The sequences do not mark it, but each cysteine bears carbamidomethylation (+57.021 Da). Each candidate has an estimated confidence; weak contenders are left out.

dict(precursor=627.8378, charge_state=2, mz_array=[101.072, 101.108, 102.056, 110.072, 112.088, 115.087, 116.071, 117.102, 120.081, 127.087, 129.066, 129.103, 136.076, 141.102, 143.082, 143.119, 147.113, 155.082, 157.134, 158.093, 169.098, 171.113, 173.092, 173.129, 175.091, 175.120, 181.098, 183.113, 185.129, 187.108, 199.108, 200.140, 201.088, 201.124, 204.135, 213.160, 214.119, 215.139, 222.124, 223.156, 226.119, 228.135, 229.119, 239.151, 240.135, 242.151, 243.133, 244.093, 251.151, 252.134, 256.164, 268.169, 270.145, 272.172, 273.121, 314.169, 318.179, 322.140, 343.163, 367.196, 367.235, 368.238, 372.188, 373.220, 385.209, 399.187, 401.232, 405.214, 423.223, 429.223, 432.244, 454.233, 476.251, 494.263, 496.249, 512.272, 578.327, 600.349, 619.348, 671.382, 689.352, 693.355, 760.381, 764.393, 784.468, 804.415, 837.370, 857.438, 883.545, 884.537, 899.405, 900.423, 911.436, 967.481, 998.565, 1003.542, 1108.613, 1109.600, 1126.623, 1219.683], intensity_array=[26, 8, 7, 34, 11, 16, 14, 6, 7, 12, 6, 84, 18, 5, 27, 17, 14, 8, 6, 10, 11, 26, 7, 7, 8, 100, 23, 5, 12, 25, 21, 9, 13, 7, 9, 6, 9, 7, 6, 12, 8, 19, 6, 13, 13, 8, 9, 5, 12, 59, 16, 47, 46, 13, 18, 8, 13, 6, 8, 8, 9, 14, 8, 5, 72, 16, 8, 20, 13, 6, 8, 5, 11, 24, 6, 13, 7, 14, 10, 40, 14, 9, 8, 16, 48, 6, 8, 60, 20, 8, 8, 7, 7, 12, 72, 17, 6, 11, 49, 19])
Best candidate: GLVQPAGAEGLDK [90%]
Modifications: none
Elemental formula: C54H91N15O19
Theoretical neutral mass: 1253.6616 Da
Bond coverage: 6 of 12
Precursor neutral mass: 1253.661 Da
Ion assignments:
129.103: y1-18
857.438: y9
101.072: immonium Q
171.113: b2
143.119: a2
689.352: y7
147.113: y1
967.481: y10-18
432.244: y4
101.108: immonium K
760.381: y8
102.056: immonium E
429.223: y9^2+

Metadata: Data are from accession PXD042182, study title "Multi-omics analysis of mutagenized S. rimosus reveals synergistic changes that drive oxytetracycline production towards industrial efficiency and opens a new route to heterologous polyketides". This one is from Streptomyces rimosus subsp. rimosus. The protease here was trypsin. Acquisition instrument: Q Exactive HF. Note that fragments of known charge are reported as if singly charged.